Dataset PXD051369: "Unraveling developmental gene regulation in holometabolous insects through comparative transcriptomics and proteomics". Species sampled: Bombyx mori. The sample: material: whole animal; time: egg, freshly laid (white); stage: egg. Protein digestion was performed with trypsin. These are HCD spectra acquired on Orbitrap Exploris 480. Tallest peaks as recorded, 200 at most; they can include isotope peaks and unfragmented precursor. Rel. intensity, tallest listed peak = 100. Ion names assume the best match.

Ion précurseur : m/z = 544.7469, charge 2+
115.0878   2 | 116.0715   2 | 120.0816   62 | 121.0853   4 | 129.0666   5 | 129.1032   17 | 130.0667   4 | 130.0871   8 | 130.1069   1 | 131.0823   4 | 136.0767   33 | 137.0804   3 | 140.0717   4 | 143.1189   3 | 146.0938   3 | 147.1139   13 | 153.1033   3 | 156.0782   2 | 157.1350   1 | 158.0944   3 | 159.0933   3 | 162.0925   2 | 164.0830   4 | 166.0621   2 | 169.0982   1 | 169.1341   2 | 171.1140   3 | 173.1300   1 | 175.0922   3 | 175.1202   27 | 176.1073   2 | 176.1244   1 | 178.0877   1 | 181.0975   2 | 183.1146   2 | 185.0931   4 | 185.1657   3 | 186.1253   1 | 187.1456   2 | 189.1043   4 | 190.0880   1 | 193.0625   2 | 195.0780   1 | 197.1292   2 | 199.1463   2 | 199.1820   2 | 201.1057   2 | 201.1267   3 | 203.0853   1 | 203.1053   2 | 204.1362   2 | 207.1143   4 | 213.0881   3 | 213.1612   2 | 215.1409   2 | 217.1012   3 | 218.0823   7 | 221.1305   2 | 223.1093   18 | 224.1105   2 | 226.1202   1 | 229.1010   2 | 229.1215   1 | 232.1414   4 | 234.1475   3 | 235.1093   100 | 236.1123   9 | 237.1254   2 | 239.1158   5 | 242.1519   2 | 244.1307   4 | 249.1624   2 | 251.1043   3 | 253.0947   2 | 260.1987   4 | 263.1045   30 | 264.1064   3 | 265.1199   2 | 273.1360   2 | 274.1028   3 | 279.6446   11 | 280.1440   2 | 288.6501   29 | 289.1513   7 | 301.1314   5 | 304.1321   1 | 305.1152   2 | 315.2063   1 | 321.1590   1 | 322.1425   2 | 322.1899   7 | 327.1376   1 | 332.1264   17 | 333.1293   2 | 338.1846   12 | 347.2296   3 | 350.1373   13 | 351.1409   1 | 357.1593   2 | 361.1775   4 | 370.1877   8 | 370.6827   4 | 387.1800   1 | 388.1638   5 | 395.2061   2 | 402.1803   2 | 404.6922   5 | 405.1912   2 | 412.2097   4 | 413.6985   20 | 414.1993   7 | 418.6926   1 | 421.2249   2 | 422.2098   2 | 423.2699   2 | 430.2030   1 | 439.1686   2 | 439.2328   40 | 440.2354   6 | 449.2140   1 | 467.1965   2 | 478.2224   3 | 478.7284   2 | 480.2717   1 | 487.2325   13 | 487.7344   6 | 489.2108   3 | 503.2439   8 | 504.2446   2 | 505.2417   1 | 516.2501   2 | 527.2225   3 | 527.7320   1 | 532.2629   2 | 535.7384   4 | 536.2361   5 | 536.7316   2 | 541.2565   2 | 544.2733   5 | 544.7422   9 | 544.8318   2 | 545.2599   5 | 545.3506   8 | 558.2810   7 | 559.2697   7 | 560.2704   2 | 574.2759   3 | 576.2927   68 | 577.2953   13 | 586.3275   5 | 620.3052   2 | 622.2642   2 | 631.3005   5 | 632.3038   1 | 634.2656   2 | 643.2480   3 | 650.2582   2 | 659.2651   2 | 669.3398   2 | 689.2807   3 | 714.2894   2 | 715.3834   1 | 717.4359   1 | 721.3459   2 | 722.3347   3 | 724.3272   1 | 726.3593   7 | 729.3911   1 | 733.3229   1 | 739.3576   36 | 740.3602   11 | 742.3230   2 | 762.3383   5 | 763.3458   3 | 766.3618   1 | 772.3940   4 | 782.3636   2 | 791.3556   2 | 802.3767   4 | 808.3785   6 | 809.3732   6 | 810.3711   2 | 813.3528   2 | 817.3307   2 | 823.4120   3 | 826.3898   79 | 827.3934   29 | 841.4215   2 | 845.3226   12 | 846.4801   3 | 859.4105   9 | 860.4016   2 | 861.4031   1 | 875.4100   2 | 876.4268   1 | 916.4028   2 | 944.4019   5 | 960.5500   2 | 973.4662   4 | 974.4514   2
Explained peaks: 175.1202 [y_1 +R], 338.1846 [y_2 +Y], 439.2328 [y_3 +T], 576.2927 [y_4 +H], 288.6501 [y_4++], 739.3576 [y_5 +Y], 826.3898 [y_6 +S], 413.6985 [y_6++], 973.4662 [y_7 +F], 487.2325 [y_7++], 263.1045 [b_2 +N(deam)F], 350.1373 [b_3 +S], 650.2582 [b_5 +YH], 158.0944 [y_1-NH3], 321.1590 [y_2-NH3], 421.2249 [y_3-H2O], 422.2098 [y_3-NH3], 558.2810 [y_4-H2O], 559.2697 [y_4-NH3], 279.6446 [y_4-H2O++], 721.3459 [y_5-H2O], 722.3347 [y_5-NH3], 361.1775 [y_5-H2O++], 808.3785 [y_6-H2O], 404.6922 [y_6-H2O++], 332.1264 [b_3-H2O], 235.1093 [a_2], 322.1425 [a_3], 622.2642 [a_5], 535.7384 [prec-H2O++], 536.2361 [prec-NH3++], 223.1093 [int(SY-CO)], 237.1254 [int(TY-CO)], 239.1158 [int(HT)], 251.1043 [int(SY)], 265.1199 [int(TY)], 273.1360 [int(YH-CO)], 301.1314 [int(YH)], 388.1638 [int(SYH)], 402.1803 [int(YHT)], 489.2108 [int(SYHT)], 120.0816 [imm F], 136.0767 [imm Y], 121.0853 [imm F isotope], 137.0804 [imm Y isotope], 176.1244 [y_1 isotope], 224.1105 [int(SY-CO) isotope], 236.1123 [a_2 isotope], 264.1064 [b_2 isotope], 280.1440 [y_4-H2O++ isotope], 289.1513 [y_4++ isotope], 333.1293 [b_3-H2O isotope], 351.1409 [b_3 isotope], 405.1912 [y_6-H2O++ isotope], 414.1993 [y_6++ isotope], 440.2354 [y_3 isotope], 487.7344 [y_7++ isotope], 560.2704 [y_4-NH3 isotope], 577.2953 [y_4 isotope], 740.3602 [y_5 isotope], 827.3934 [y_6 isotope]
Candidate: N(deam)FSYHTYR
How sure: firm, 99%
Molecular formula: C50H65N13O15
Error: +6.4 ppm
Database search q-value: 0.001
Stretches of unproven order: none